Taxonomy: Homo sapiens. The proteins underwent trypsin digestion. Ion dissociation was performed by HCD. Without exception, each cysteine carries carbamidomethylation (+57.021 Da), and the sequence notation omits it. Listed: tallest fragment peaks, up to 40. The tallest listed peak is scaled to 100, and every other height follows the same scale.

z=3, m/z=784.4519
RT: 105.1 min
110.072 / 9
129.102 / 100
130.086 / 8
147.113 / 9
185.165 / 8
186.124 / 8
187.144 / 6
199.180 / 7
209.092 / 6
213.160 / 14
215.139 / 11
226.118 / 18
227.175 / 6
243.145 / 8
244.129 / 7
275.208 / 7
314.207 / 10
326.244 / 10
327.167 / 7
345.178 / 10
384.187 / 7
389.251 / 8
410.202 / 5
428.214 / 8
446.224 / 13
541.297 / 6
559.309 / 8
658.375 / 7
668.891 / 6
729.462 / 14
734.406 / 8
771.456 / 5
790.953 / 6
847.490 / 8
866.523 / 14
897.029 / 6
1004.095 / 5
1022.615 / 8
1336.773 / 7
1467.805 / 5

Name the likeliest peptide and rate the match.
TDKTLVLLMGKEGVHGGLINKK
Estimated probability: 0.99
Other contenders: -

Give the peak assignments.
{"y1 +K": 147.113, "y2 +K": 275.208, "y3 +N": 389.251, "y7": 729.462, "y8 +H": 866.523, "y10 +GV": 1022.615, "y13 +GKE": 1336.773, "y13^2": 668.891, "y14 +M": 1467.805, "y14^2": 734.406, "y15^2 +L": 790.953, "y16^2 +L": 847.490, "y17^2 +V": 897.029, "y19^2 +TL": 1004.095, "b3 +TDK": 345.178, "b4 +T": 446.224, "b5 +L": 559.309, "b6 +V": 658.375, "b7 +L": 771.456, "y1-H2O": 129.102, "y1-NH3": 130.086, "b3-H2O": 327.167, "b4-H2O": 428.214, "b5-H2O": 541.297, "internal LV-CO": 185.165, "internal GK": 186.124, "internal TL-CO": 187.144, "internal LL-CO": 199.180, "internal LV": 213.160, "internal TL": 215.139, "internal LL": 227.175, "internal NK": 243.145, "internal DK": 244.129, "internal TLV": 314.207, "internal LVL": 326.244, "imm H": 110.072}

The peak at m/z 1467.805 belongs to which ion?
The peak at m/z 1467.805 is the ion y14, which here means the last 14 residues (MGKEGVHGGLINKK), charge 1+.

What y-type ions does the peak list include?
y1, y2, y3, y7, y8, y10, y13, y14, y15, y16, y17 and y19.

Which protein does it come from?
Profilin-1 (PFN1, P07737), residues 106 to 127.